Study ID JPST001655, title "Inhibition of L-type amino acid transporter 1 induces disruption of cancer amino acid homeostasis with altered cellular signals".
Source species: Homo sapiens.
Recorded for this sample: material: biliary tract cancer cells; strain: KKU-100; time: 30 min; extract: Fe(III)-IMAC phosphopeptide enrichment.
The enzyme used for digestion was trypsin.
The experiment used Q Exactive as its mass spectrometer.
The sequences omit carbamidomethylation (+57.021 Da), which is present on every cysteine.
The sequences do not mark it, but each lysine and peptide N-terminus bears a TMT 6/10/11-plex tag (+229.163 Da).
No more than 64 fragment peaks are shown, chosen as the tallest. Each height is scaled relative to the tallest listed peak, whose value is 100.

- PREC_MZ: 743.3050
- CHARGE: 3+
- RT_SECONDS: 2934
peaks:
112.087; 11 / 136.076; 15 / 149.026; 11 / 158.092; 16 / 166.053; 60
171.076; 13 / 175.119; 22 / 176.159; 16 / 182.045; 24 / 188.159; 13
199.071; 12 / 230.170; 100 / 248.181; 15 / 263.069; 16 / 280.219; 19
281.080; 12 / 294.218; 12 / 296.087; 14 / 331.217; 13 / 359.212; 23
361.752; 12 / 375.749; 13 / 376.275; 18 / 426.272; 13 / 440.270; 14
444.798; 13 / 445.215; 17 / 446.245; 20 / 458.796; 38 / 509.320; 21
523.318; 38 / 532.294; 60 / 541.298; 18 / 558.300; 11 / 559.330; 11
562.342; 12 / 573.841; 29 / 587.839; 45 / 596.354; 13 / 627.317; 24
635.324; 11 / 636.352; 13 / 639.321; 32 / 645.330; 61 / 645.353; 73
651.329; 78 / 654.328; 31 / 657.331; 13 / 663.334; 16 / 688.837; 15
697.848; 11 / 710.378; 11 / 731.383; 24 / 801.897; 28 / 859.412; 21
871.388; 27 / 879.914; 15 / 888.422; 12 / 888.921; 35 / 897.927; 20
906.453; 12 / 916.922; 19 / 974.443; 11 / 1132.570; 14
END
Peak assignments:
175.119  y1
294.218  b1^2
375.749  b2^2
440.270  b3^2
158.092  y1-NH3
445.215  y5-H3PO4
558.300  y6-H3PO4
532.294  b5-H3PO4^2
654.328  b7-H3PO4^2
112.087  Imm-R-NH3
136.076  Imm-Y
230.170  cleaved tag
Best match: KYES[+79.9663]DEDS[+79.9663]LGS[+79.9663]SGR
Match confidence: 55%
Close rivals: KYES[+79.9663]DEDS[+79.9663]LGSS[+79.9663]GR (confidence 30%)
Source protein: Eukaryotic elongation factor 2 kinase (EEF2K, O00418)
Protein positions: 467-480
Protein's organism: Homo sapiens